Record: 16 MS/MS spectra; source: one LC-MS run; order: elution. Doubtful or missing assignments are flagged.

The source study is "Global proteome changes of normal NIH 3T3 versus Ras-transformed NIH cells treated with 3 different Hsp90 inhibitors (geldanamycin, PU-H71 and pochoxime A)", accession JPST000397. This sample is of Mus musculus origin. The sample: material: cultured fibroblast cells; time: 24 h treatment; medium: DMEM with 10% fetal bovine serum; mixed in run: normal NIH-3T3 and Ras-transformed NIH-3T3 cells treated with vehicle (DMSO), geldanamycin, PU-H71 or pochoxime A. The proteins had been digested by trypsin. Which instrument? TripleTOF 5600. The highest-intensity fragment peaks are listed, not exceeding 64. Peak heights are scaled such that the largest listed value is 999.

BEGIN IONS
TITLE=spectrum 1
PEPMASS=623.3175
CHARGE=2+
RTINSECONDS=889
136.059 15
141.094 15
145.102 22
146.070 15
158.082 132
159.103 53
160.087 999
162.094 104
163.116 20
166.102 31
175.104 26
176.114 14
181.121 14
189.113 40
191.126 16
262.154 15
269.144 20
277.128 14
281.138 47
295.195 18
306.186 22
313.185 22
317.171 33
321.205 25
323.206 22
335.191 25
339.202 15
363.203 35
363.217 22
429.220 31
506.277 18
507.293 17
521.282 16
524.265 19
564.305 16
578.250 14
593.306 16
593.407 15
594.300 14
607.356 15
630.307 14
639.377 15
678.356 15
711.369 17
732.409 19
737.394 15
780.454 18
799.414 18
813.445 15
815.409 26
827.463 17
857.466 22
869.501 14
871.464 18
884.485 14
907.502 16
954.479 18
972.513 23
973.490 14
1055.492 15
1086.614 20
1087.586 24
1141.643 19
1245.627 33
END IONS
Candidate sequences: no peptide assigned

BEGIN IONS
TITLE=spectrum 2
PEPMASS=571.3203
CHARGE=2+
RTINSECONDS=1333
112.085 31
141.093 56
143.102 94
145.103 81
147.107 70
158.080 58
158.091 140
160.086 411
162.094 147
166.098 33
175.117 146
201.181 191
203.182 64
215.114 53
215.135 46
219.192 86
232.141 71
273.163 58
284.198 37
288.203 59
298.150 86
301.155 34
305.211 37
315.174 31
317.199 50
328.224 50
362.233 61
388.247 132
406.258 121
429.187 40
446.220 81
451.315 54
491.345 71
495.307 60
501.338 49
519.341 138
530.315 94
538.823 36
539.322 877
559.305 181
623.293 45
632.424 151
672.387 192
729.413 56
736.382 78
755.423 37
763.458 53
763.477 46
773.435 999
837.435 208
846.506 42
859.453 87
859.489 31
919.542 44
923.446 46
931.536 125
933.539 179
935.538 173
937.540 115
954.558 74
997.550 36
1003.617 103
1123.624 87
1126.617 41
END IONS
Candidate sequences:
- [iTRAQ8plex]-TILMM[Oxidation]GR: probable
- [iTRAQ8plex]-TILM[Oxidation]MGR: unlikely
Too few site-determining ions to place the modification firmly.
Protein's organism: Mus musculus
Identified fragments under the best match: y1 (175.117), y2 (232.141), y5 (623.293), y6 (736.382), b1 (406.258), b2 (519.341), b3 (632.424), b4 (763.477), y1-NH3 (158.091), y2-NH3 (215.114), y3-CH4SO (315.174), y6-CH4SO (672.387), b2-H2O (501.338), b5-CH4SO (846.506), a2 (491.345), precursor-CH4SO(2+) (539.322), Imm-R-NH3 (112.085), tag ion (305.211)

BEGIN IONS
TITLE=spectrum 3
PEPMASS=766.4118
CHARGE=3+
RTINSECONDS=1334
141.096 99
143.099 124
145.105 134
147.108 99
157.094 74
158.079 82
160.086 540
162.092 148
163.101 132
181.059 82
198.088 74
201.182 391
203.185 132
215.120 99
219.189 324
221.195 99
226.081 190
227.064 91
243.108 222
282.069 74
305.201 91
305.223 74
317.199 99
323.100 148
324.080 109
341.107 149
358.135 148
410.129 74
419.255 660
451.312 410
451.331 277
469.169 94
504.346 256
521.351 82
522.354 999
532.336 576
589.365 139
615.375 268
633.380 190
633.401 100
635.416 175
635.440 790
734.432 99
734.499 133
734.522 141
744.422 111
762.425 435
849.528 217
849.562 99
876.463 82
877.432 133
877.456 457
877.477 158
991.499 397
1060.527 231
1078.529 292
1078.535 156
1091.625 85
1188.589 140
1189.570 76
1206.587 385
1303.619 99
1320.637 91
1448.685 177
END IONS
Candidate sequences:
- [iTRAQ8plex]-NLTEDNSQNQDVIAK[iTRAQ8plex]: confident
Protein's organism: Mus musculus
Identified fragments: y1 (451.312), y2 (522.354), y3 (635.440), y4 (734.499), y5 (849.528), y7 (1091.625), b1 (419.255), b2 (532.336), b3 (633.380), b4 (762.425), b5 (877.456), b6 (991.499), b7 (1078.529), b8 (1206.587), b9 (1320.637), b10 (1448.685), b3-H2O (615.375), b4-H2O (744.422), b7-H2O (1060.527), b8-H2O (1188.589), b8-NH3 (1189.570), b9-NH3 (1303.619), a2 (504.346), a4 (734.432), internal QN (243.108), internal NQD (358.135)

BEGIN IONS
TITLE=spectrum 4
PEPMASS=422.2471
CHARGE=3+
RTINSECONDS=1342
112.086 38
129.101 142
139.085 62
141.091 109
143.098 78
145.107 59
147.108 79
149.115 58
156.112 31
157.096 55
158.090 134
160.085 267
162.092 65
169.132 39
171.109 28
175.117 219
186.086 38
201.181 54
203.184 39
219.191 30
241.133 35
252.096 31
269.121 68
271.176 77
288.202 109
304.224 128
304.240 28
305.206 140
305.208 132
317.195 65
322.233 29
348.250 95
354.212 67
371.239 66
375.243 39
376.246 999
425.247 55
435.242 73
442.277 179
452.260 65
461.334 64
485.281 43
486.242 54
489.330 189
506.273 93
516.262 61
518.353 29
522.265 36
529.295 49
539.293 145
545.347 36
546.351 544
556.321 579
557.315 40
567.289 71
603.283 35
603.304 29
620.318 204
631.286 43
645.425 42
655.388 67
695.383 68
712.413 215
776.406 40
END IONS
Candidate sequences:
- [iTRAQ8plex]-ALGVNAM[Oxidation]LR: confident
Protein's organism: Mus musculus
Identified fragments: y1 (175.117), y2 (288.202), y3 (435.242), y4 (506.273), y5 (620.318), y7 (776.406), b1 (376.246), b2 (489.330), b3 (546.351), b4 (645.425), y1-NH3 (158.090), y2-NH3 (271.176), y3-CH4SO (371.239), y4-CH4SO (442.277), y5-CH4SO (556.321), y5-NH3 (603.283), y6-CH4SO (655.388), a1 (348.250), a2 (461.334), a3 (518.353), internal GV-CO (129.101), internal GV (157.096), internal NA (186.086), Imm-R-NH3 (112.086), tag ion (305.208)

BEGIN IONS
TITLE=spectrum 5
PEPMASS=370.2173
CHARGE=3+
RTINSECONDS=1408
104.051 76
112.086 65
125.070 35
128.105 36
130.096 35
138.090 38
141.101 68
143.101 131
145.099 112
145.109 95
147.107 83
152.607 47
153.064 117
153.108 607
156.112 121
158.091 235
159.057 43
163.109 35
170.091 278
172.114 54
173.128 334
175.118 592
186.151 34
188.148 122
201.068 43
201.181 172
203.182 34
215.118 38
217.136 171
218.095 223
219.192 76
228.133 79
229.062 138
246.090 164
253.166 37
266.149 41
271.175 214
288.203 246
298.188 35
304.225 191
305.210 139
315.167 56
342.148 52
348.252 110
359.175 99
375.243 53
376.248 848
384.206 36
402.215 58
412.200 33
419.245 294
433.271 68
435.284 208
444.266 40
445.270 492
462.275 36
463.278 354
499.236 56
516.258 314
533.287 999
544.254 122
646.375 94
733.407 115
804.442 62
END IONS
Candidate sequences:
- [iTRAQ8plex]-ASINMLR: confident
Protein's organism: Mus musculus
Identified fragments: y1 (175.118), y2 (288.203), y3 (419.245), y4 (533.287), y5 (646.375), y6 (733.407), b1 (376.248), b2 (463.278), y1-NH3 (158.091), y2-NH3 (271.175), y3-NH3 (402.215), y4-NH3 (516.258), b2-H2O (445.270), a1 (348.252), a2 (435.284), internal NM-CO (218.095), internal IN (228.133), internal NM (246.090), internal SIN (315.167), internal INM (359.175), Imm-M (104.051), Imm-R-NH3 (112.086), tag ion (305.210)

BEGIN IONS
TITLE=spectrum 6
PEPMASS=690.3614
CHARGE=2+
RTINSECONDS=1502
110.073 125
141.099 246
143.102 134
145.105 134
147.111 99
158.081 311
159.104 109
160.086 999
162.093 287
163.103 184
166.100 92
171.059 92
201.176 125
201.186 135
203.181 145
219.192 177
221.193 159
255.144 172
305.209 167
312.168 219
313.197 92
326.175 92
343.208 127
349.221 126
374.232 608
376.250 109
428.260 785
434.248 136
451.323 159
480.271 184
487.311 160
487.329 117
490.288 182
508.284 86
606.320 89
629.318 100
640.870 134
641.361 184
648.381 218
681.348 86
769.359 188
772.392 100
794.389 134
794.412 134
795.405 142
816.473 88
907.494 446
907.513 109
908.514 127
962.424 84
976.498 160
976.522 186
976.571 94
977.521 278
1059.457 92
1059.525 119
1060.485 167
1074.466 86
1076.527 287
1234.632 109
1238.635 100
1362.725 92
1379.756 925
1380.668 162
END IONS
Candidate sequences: unknown

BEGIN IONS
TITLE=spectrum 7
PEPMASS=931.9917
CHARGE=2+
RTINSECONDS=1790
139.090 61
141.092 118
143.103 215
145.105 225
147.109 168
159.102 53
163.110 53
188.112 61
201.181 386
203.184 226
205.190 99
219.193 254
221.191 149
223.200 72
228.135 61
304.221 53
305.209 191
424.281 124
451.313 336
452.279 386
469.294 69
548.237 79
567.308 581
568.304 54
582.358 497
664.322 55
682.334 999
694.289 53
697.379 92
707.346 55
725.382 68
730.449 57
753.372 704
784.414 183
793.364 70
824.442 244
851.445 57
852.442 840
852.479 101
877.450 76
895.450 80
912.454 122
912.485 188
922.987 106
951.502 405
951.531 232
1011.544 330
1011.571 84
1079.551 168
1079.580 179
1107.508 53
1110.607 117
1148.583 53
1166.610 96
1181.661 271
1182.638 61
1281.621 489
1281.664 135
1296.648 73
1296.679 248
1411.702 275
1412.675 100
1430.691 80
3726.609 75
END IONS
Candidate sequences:
- [iTRAQ8plex]-FDDAVVQSDMK[iTRAQ8plex]: confident
Protein's organism: Mus musculus
Identified fragments: y1 (451.313), y2 (582.358), y3 (697.379), y4 (784.414), y5 (912.485), y6 (1011.544), y7 (1110.607), y8 (1181.661), y9 (1296.679), y10 (1411.702), b1 (452.279), b2 (567.308), b3 (682.334), b4 (753.372), b5 (852.442), b6 (951.502), b7 (1079.580), b8 (1166.610), b9 (1281.621), b10 (1412.675), y5-NH3 (895.450), b3-H2O (664.322), b8-H2O (1148.583), a1 (424.281), a5 (824.442), precursor-H2O(2+) (922.987), internal VQ (228.135)

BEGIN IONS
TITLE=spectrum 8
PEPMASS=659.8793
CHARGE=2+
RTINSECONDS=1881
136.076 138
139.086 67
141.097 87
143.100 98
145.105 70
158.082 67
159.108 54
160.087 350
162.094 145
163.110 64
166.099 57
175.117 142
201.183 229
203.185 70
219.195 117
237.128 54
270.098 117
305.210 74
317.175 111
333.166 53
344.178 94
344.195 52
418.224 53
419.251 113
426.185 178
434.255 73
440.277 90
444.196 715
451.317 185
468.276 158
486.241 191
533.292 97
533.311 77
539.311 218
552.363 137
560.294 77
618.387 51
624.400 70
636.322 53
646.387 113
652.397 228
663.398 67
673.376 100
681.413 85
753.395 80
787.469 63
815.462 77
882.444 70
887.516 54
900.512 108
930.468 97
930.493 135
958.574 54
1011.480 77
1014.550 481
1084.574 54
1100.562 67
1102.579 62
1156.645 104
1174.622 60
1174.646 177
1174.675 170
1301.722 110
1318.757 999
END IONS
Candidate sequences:
- [iTRAQ8plex]-NNIIQAWR: probable
Protein's organism: Mus musculus
Identified fragments: y1 (175.117), y4 (560.294), y5 (673.376), y7 (900.512), b1 (419.251), b2 (533.292), b3 (646.387), b5 (887.516), b6 (958.574), y2-NH3 (344.178), a3 (618.387), precursor (1318.757), tag ion (305.210)

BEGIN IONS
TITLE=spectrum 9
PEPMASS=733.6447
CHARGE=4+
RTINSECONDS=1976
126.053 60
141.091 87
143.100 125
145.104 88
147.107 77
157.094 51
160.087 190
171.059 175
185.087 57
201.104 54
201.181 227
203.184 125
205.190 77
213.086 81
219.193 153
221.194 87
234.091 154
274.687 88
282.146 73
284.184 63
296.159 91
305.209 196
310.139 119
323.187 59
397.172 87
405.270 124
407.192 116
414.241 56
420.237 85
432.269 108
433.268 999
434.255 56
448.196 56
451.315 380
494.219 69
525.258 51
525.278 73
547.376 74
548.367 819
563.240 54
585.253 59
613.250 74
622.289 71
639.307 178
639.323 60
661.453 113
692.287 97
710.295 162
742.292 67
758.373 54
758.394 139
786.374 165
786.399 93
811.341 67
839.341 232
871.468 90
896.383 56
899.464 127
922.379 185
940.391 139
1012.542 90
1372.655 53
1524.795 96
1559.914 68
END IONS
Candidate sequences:
- [iTRAQ8plex]-QPPPDSSEETPPTTQNFIIPK[iTRAQ8plex]: probable
Protein's organism: Mus musculus
Identified fragments: y1 (451.315), y2 (548.367), y2(2+) (274.687), y3 (661.453), y11 (1559.914), b1 (433.268), b10 (1372.655), a1 (405.270), internal TPP (296.159), internal PPD (310.139), internal PPDS (397.172), internal PPPD (407.192), internal PPPDS (494.219), internal PPTTQN (639.307), tag ion (305.209)

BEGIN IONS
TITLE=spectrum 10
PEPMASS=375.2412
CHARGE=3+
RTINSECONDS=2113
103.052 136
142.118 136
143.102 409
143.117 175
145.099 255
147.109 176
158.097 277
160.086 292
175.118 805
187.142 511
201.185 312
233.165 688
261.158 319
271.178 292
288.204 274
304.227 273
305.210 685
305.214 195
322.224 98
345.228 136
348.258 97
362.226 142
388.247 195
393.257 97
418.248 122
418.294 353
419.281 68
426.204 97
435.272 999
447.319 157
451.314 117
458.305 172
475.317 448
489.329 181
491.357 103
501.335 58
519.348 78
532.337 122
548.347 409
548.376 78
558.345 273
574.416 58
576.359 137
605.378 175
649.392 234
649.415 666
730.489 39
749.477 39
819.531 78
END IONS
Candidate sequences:
- [iTRAQ8plex]-AVTIFIR: likely
Identified fragments: y1 (175.118), y2 (288.204), y3 (435.272), y4 (548.347), y5 (649.392), b2 (475.317), b3 (576.359), y2-NH3 (271.178), y3-NH3 (418.248), b3-H2O (558.345), a1 (348.258), a2 (447.319), a3 (548.376), tag ion (305.210)

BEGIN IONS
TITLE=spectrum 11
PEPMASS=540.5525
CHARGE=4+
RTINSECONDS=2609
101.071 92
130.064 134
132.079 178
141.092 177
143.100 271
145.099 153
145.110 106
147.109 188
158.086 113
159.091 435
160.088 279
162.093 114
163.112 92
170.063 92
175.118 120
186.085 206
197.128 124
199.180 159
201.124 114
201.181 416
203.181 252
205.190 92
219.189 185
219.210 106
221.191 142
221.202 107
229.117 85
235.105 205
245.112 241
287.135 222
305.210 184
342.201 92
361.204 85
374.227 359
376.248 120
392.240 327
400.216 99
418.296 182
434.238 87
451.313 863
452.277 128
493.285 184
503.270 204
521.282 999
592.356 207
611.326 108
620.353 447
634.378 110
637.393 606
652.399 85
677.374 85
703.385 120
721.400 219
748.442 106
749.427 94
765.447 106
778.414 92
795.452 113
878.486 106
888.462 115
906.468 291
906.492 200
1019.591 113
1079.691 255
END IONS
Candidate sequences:
- [iTRAQ8plex]-SEVTGQLIDFQWK[iTRAQ8plex]: confident
Protein's organism: Mus musculus
Identified fragments: y1 (451.313), y2 (637.393), y3 (765.447), b1 (392.240), b2 (521.282), b3 (620.353), b4 (721.400), b5 (778.414), b6 (906.468), b2-H2O (503.270), b4-H2O (703.385), b6-H2O (888.462), a2 (493.285), a3 (592.356), a6 (878.486), internal GQ (186.085), internal EV (229.117), internal LID (342.201), internal TGQL (400.216), Imm-Q (101.071), Imm-W (159.091), tag ion (305.210)

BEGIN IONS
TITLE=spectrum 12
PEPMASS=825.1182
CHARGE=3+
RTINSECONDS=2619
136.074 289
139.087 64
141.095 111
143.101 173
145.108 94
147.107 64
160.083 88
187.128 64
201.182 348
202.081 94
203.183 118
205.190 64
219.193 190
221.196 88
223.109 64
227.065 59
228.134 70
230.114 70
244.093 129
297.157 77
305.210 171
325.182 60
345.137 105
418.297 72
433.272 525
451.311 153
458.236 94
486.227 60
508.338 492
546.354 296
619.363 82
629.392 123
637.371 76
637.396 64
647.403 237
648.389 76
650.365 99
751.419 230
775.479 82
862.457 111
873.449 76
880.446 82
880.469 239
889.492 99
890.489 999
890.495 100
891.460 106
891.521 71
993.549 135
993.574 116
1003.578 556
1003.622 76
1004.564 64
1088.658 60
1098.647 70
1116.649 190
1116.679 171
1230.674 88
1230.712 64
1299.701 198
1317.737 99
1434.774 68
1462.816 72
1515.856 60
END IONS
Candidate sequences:
- [iTRAQ8plex]-QLTQDLLNSYIENEGK[iTRAQ8plex]: confident
Protein's organism: Mus musculus
Identified fragments: y1 (451.311), y2 (508.338), y3 (637.371), y4 (751.419), y5 (880.469), y6 (993.549), b1 (433.272), b2 (546.354), b3 (647.403), b5 (890.489), b6 (1003.578), b7 (1116.649), b8 (1230.712), b9 (1317.737), y3-H2O (619.363), y5-H2O (862.457), b3-H2O (629.392), b5-NH3 (873.449), b7-H2O (1098.647), b9-H2O (1299.701), a7 (1088.658), internal NS (202.081), internal LN (228.134), internal TQ (230.114), internal QD (244.093), Imm-Y (136.074), tag ion (305.210)

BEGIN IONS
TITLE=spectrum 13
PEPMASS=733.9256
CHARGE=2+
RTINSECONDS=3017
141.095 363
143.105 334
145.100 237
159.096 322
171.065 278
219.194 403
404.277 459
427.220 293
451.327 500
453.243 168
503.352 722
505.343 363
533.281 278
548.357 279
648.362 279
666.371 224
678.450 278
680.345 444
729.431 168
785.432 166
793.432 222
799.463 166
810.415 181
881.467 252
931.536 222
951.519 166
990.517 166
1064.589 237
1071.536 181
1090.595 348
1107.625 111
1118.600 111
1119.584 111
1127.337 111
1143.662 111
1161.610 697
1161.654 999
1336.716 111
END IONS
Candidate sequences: unknown

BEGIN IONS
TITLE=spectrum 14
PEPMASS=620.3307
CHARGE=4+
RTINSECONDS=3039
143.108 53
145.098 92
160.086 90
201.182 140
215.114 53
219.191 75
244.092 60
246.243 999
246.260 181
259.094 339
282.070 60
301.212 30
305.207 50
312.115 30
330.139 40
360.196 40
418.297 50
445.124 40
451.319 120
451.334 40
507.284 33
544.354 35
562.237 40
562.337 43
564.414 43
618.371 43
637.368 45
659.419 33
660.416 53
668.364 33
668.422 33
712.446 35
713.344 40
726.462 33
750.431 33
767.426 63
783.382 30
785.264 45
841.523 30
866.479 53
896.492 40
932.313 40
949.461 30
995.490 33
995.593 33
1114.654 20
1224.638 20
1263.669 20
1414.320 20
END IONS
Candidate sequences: none found

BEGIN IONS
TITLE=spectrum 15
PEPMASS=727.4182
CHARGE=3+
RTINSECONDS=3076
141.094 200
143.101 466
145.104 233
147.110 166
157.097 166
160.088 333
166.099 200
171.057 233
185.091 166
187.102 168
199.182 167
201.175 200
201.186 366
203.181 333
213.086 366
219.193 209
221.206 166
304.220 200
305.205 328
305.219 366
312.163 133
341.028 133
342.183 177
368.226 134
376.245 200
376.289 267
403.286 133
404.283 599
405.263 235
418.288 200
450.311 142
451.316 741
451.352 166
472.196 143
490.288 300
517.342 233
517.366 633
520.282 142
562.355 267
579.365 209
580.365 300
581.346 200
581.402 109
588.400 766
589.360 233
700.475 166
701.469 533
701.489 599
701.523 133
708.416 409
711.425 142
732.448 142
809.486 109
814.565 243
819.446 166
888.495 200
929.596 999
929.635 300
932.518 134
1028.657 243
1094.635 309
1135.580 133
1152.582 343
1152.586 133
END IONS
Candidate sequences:
- [iTRAQ8plex]-VLALLDVPDMTQEK[iTRAQ8plex]: confident
Protein's organism: Mus musculus
Identified fragments: y1 (451.316), y2 (580.365), y3 (708.416), y7 (1152.586), b1 (404.283), b2 (517.366), b3 (588.400), b4 (701.489), b5 (814.565), b6 (929.596), b7 (1028.657), y2-H2O (562.355), y7-NH3 (1135.580), a1 (376.289)

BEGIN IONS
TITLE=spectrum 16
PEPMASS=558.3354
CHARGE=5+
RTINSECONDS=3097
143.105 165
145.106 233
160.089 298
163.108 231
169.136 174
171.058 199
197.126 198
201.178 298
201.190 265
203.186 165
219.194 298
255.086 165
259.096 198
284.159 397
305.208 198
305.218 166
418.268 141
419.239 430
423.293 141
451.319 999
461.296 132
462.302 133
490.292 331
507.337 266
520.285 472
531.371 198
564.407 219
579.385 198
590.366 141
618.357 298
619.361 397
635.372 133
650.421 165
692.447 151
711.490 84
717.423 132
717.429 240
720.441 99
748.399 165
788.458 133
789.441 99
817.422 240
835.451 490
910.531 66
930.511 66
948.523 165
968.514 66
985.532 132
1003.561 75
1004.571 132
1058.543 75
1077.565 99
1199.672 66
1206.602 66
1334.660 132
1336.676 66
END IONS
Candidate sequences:
- [iTRAQ8plex]-NAQVAQSPVLLLGGAASTLLQK[iTRAQ8plex]: probable
Protein's organism: Mus musculus
Identified fragments: y1 (451.319), y2 (579.385), y3 (692.447), b2 (490.292), b3 (618.357), b4 (717.423), b5 (788.458), b7 (1003.561), b9 (1199.672), b7-H2O (985.532), a2 (462.302), a3 (590.366), internal SPV (284.159)